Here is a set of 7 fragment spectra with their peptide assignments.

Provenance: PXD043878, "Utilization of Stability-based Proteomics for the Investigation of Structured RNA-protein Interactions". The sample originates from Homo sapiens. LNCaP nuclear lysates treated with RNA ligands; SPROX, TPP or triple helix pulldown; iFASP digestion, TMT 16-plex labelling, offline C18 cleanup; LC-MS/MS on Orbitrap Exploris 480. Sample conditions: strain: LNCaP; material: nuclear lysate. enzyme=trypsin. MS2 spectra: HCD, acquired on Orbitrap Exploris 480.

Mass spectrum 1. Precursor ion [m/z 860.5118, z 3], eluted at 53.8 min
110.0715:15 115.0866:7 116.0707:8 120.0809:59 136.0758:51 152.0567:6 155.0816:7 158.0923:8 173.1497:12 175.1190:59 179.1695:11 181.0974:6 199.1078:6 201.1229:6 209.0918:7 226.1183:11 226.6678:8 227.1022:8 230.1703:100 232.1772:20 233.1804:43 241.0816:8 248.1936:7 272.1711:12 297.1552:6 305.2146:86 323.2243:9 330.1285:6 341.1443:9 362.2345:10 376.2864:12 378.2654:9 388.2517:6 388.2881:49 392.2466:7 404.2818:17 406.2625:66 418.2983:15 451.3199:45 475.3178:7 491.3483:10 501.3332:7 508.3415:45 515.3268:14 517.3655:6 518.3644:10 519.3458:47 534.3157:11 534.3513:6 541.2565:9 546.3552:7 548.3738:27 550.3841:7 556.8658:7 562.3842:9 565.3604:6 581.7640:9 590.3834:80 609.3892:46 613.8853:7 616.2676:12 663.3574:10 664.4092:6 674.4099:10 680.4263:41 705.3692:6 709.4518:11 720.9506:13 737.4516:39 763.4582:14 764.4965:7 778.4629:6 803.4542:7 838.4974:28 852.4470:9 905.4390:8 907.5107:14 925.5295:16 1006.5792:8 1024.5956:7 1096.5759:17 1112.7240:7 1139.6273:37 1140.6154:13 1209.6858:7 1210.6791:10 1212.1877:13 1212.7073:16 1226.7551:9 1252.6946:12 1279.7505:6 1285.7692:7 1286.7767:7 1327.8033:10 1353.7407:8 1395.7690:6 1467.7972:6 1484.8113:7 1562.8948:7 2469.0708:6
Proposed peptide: [TMTpro]-TLAFTSVDLTNK[TMTpro]ATGK[TMTpro], near certain
Fragment annotation:
  120.0809 imm. F
  305.2146 whole tag
  378.2654 a1
  406.2625 b1
  451.3199 y1
  491.3483 a2
  501.3332 b2-H2O
  508.3415 y2
  519.3458 b2
  556.8658 y5^2
  562.3842 a3
  590.3834 b3
  609.3892 y3
  613.8853 y6^2
  664.4092 y7^2
  680.4263 y4
  709.4518 a4
  720.9506 y8^2
  737.4516 b4
  778.4629 y9^2
  838.4974 b5
  907.5107 b6-H2O
  925.5295 b6
  1006.5792 b7-H2O
  1024.5956 b7
  1112.7240 y5
  1139.6273 b8
  1226.7551 y6
  1252.6946 b9
  1327.8033 y7
  1353.7407 b10
  1467.7972 b11

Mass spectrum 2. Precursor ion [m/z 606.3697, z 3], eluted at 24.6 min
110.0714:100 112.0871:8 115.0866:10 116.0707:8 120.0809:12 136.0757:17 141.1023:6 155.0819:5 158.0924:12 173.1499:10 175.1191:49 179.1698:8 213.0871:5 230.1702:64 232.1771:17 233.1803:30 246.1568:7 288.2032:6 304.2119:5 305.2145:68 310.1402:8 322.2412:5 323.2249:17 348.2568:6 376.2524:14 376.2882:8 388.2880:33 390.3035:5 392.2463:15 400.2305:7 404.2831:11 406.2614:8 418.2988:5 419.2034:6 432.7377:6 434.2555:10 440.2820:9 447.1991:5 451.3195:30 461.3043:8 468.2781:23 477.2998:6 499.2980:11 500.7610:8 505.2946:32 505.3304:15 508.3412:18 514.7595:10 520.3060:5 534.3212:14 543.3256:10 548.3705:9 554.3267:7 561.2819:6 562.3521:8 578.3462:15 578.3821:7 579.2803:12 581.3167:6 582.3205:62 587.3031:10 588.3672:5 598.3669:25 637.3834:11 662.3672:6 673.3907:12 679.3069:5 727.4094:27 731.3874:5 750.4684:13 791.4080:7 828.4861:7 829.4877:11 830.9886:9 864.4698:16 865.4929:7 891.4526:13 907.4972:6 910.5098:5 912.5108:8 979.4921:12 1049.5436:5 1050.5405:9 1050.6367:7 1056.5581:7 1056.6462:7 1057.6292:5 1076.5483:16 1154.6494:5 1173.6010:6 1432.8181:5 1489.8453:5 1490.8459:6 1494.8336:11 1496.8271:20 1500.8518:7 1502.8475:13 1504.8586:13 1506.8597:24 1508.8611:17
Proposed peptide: [TMTpro]-SQK[TMTpro]DIEGK[TMTpro], very likely
Fragment annotation:
  305.2145 whole tag
  392.2463 b1
  451.3195 y1
  508.3412 y2
  520.3060 b2
  534.3212 b4^2
  637.3834 y3
  750.4684 y4
  865.4929 y5

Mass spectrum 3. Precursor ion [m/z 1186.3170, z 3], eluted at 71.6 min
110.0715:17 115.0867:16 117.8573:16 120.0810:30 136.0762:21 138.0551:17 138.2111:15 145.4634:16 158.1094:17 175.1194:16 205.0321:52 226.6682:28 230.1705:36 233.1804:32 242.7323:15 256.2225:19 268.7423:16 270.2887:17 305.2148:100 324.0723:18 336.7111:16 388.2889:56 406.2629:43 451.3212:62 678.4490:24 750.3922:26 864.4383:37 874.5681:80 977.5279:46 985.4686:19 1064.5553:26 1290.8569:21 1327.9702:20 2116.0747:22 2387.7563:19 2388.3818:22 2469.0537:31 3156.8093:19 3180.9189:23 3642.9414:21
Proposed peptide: [TMTpro]-TSQENISFETMYDVLSTK[TMTpro]PVLNK[TMTpro], very likely
Fragment annotation:
  120.0810 imm. F
  136.0762 imm. Y
  305.2148 whole tag
  406.2629 b1
  451.3212 y1
  678.4490 y3
  750.3922 b4
  864.4383 b5
  874.5681 y5
  977.5279 b6
  1064.5553 b7

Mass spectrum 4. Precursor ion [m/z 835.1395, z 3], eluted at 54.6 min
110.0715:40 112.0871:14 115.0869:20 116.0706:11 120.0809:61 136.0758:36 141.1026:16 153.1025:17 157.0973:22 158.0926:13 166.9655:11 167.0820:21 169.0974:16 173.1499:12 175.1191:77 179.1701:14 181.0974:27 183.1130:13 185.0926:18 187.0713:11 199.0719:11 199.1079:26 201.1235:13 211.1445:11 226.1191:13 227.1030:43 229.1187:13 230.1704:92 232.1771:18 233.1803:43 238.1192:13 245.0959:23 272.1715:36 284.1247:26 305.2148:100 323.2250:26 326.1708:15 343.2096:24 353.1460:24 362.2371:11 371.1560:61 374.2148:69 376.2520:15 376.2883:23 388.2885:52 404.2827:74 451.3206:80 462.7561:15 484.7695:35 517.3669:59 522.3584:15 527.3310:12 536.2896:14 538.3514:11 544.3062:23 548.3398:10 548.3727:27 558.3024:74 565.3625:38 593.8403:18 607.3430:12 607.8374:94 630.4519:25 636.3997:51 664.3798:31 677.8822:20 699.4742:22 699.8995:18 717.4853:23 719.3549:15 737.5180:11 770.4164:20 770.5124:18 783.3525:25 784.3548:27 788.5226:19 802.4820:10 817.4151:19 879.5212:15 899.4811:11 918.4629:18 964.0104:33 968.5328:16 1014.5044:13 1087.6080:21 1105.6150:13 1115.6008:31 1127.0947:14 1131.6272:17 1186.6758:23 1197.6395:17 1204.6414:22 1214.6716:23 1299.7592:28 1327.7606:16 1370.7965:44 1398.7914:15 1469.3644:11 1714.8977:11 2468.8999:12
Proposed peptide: [TMTpro]-RFMQTFVLAPEGSVANK[TMTpro], near certain
Fragment annotation:
  112.0871 imm. R-NH3
  120.0809 imm. F
  284.1247 int. PEG
  305.2148 whole tag
  371.1560 int. PEGS
  451.3206 y1
  484.7695 b5^2
  544.3062 y8-H2O^2
  548.3398 y2-NH3
  558.3024 b6^2
  565.3625 y2
  607.8374 b7^2
  636.3997 y3
  664.3798 b8^2
  699.8995 b9^2
  879.5212 y6
  968.5328 b5
  1087.6080 y8-H2O
  1105.6150 y8
  1115.6008 b6
  1186.6758 a7
  1197.6395 b7-NH3
  1214.6716 b7
  1299.7592 a8
  1327.7606 b8
  1370.7965 y11-H2O
  1398.7914 b9

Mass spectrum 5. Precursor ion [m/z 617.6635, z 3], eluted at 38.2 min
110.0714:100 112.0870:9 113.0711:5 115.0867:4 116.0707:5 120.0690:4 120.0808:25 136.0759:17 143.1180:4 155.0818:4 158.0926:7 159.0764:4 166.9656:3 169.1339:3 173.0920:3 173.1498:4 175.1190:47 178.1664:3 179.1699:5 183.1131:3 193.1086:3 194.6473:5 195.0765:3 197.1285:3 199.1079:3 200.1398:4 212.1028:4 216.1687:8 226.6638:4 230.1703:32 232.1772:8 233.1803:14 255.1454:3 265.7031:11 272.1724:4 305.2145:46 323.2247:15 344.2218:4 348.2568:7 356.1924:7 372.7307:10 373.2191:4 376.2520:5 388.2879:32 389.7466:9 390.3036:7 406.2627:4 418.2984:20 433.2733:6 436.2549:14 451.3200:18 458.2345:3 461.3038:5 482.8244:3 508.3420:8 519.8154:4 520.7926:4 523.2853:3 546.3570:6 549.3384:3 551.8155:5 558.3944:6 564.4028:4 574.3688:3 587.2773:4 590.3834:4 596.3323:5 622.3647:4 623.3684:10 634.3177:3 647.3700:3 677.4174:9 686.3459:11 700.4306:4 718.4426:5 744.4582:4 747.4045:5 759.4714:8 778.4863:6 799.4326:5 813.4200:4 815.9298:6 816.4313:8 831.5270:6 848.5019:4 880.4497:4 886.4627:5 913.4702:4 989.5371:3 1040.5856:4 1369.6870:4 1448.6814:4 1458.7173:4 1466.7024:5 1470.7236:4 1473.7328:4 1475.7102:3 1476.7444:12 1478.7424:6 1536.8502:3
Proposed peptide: [TMTpro]-LMM[Oxidation]DFDGK[TMTpro]NR, very likely
Fragment annotation:
  112.0870 imm. R-NH3
  120.0808 imm. F
  158.0926 y1-NH3
  175.1190 y1
  305.2145 whole tag
  389.7466 y4^2
  390.3036 a1
  418.2984 b1
  520.7926 y6^2
  549.3384 b2
  596.3323 precursor-CH4SO^3
  747.4045 b4-CH4SO
  778.4863 y4
  1040.5856 y6
  1369.6870 y9-CH4SO

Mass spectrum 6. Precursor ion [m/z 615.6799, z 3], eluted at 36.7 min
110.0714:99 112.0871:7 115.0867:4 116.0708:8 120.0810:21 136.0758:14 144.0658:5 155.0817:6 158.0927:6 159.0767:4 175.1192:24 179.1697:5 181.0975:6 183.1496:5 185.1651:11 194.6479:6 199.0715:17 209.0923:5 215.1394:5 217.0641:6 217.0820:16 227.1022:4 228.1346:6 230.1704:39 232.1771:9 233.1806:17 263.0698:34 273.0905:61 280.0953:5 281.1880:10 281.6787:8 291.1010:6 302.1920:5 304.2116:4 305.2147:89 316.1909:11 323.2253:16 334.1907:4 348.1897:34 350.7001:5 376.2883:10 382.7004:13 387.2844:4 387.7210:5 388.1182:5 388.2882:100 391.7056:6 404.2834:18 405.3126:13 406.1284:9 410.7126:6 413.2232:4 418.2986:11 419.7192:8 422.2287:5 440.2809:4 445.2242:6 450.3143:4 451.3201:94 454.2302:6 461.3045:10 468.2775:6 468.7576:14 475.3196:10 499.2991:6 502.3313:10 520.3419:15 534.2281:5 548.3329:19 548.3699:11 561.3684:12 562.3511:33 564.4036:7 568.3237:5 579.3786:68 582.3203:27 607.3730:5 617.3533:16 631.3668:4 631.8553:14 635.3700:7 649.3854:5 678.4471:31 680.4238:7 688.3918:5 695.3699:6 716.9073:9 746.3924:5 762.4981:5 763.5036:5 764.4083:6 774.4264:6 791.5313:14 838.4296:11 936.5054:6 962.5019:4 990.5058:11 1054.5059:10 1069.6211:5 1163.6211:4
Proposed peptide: [Acetyl]-TM[Oxidation]DK[TMTpro]SELVQK[TMTpro], near certain
Fragment annotation:
  116.0708 a1
  144.0658 b1
  227.1022 b2-CH4SO
  273.0905 b2-H2O
  281.6787 y2-NH3^2
  291.1010 b2
  305.2147 whole tag
  388.1182 b3-H2O
  406.1284 b3
  410.7126 b4-H2O^2
  419.7192 b4^2
  451.3201 y1
  454.2302 b5-H2O^2
  561.3684 y2-H2O
  562.3511 y2-NH3
  579.3786 y2
  635.3700 int. DK[TMTpro]S
  649.3854 int. K[TMTpro]SE
  678.4471 y3
  695.3699 int. M[Oxidation]DK[TMTpro]
  764.4083 int. DK[TMTpro]SE
  774.4264 b4-CH4SO
  791.5313 y4
  838.4296 b4
  990.5058 b6-CH4SO
  1054.5059 b6

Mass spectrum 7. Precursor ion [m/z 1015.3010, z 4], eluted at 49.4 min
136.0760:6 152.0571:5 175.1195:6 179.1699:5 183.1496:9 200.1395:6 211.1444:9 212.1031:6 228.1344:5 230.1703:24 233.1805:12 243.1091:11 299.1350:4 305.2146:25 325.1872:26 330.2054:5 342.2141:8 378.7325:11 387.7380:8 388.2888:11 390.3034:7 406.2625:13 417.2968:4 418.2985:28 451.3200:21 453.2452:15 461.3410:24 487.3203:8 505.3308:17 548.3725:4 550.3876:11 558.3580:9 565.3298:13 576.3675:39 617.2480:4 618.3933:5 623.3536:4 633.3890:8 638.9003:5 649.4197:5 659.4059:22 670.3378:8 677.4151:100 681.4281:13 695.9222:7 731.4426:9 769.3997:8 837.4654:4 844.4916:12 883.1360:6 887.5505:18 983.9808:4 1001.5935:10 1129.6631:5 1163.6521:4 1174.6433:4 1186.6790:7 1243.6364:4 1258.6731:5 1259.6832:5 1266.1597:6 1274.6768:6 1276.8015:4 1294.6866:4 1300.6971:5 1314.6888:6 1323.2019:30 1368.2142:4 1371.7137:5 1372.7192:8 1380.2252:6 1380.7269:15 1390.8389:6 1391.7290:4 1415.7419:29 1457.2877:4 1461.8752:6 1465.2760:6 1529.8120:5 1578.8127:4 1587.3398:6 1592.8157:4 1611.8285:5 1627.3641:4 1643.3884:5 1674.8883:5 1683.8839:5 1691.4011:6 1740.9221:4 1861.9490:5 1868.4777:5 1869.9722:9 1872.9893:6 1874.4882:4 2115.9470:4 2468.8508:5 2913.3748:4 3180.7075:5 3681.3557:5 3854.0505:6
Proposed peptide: [TMTpro]-TVATPLNQVANPNSAIFGGARPREEVVQK[TMTpro]EQE, very likely
Fragment annotation:
  299.1350 int. PNS
  305.2146 whole tag
  325.1872 int. PLN
  406.2625 b1
  453.2452 int. PLNQ
  487.3203 b2-H2O
  505.3308 b2
  548.3725 a3
  558.3580 b3-H2O
  576.3675 b3
  623.3536 int. PLNQVA
  649.4197 a4
  659.4059 b4-H2O
  677.4151 b4
  837.4654 y4
  887.5505 b6
  1001.5935 b7
  1129.6631 b8
  1163.6521 y7
  1266.1597 y20-NH3^2
  1274.6768 y20^2
  1314.6888 y21-NH3^2
  1323.2019 y21^2
  1371.7137 y22-NH3^2
  1380.2252 y22^2
  1380.7269 y22^2 isotope
  1415.7419 y23^2
  1465.2760 y24^2
  1674.8883 y11
  1691.4011 y28^2